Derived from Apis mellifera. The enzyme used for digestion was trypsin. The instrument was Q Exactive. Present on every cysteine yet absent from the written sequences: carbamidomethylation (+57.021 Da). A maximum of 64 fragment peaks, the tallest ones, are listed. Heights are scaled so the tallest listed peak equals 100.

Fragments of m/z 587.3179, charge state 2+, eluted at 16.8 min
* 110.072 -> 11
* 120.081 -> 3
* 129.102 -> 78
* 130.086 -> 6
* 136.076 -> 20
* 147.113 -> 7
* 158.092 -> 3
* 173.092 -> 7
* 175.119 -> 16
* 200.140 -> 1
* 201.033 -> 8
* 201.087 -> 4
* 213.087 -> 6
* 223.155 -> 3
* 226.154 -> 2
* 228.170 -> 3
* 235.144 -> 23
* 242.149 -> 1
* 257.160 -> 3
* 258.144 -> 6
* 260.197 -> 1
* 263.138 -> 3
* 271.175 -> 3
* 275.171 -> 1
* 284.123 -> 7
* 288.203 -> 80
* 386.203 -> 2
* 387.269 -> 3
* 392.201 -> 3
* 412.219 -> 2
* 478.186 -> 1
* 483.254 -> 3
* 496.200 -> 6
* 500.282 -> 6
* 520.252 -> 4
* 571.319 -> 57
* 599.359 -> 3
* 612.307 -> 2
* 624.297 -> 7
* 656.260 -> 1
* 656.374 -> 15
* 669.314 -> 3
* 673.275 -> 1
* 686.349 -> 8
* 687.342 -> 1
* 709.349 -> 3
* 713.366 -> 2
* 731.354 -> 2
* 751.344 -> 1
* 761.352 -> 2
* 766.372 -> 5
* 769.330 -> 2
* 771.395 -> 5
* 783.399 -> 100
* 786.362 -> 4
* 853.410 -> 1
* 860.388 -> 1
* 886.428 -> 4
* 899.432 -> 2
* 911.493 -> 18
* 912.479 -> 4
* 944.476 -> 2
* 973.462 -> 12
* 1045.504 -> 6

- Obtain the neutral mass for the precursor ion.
  That works out to 1172.621 Da: (m/z − 1.00728) × 2.

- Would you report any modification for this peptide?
  No, there is none to report.

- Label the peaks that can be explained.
  y7	783.399
y2	288.203
y5	571.319
a2	235.144
imm Y	136.076
y8	911.493
y1	175.119
y6	686.349
int PDA	284.123
int PDAPD	496.200
int PD	213.087
y4	500.282
b7	771.395
y7-17	766.372
b8	886.428
b2	263.138
y4-17	483.254
int VK	228.170
y7^2	392.201
y6-17	669.314
y2-17	271.175
y1-17	158.092
int KP	226.154
int KPDA	412.219
b7^2	386.203

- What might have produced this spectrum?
  YVKPDAPDIR
Posterior probability: 99%
Lower-ranked matches: none in contention

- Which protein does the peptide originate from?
  UDP-glucuronosyltransferase 1-1 isoform X1 (LOC107965199, A0A7M7ITZ0), residues 221 to 230.

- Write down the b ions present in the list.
  b2, b7 and b8.